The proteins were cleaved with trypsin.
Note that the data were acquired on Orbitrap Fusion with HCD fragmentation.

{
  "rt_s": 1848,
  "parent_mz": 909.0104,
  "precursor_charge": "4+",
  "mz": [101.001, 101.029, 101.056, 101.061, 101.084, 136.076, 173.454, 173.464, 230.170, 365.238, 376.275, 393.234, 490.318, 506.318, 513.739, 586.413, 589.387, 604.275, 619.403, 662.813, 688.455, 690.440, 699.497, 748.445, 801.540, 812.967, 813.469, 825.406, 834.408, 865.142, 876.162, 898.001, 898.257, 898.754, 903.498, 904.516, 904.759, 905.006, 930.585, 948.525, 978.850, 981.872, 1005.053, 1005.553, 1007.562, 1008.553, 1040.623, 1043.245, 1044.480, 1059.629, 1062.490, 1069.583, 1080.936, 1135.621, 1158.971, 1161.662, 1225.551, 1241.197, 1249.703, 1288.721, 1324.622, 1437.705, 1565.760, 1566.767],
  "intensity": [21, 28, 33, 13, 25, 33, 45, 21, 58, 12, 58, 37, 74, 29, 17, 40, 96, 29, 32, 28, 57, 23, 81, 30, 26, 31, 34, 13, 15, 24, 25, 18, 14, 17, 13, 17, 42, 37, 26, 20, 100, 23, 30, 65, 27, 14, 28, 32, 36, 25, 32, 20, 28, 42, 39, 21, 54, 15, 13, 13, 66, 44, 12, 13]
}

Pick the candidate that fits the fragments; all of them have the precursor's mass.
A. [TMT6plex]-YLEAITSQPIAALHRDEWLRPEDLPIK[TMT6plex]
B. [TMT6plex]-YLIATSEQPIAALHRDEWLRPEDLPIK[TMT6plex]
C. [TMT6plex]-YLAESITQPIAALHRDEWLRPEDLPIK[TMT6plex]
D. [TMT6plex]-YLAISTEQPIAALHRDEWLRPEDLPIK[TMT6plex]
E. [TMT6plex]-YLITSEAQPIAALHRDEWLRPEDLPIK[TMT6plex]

Option B. Matched b and y ions by option: 19 for A, 23 for B, 19 for C, 21 for D and 21 for E.

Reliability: very high, 99%
Identified fragments: 136.076 = immonium Y, 230.170 = whole tag, 365.238 = a1, 376.275 = y1, 393.234 = b1, 506.318 = b2, 586.413 = y3, 619.403 = b3, 690.440 = b4, 699.497 = y4, 748.445 = y10++, 812.967 = y11++, 813.469 = y11++ M+1, 865.142 = b20+++, 876.162 = y20+++, 904.516 = prec-H2O++++, 904.759 = prec-NH3++++, 905.006 = prec-NH3++++ M+1, 948.525 = y13++, 978.850 = b23+++, 981.872 = y23+++, 1005.053 = b16++, 1005.553 = y24+++, 1007.562 = b7, 1008.553 = y14-NH3++, 1040.623 = y7, 1043.245 = y25+++, 1069.583 = b17++, 1080.936 = y26+++, 1135.621 = b8, 1241.197 = y19-NH3++, 1249.703 = y19++